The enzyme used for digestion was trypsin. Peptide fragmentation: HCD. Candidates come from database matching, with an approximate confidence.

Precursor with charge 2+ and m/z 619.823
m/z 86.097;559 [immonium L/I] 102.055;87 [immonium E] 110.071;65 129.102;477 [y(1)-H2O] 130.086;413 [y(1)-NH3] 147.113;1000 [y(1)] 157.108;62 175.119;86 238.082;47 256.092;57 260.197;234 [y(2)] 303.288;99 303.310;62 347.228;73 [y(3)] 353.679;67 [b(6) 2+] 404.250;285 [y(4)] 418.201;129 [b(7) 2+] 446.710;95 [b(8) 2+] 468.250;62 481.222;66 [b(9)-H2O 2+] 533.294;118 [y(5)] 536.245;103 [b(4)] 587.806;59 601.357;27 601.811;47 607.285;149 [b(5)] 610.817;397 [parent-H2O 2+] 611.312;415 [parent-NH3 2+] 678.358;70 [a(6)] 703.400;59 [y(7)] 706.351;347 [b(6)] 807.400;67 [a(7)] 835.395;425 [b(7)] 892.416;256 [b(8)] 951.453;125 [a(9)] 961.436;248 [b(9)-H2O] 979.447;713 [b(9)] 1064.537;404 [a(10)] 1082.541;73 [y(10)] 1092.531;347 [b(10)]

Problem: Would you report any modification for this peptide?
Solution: No modification to report.

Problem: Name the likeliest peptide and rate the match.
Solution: RSYEAVEGSIK
Conf.: confident

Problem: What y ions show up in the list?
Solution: y1, y2, y3, y4, y5, y7 and y10.

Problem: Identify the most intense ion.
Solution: The peak at m/z 147.113 is the ion y(1), which here means the last residue (K), charge 1+.

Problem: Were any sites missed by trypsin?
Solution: 1 missed, following R1.

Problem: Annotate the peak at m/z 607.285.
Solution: Peak at m/z 607.285, assigned b(5): the first 5 residues (RSYEA), charge 1+.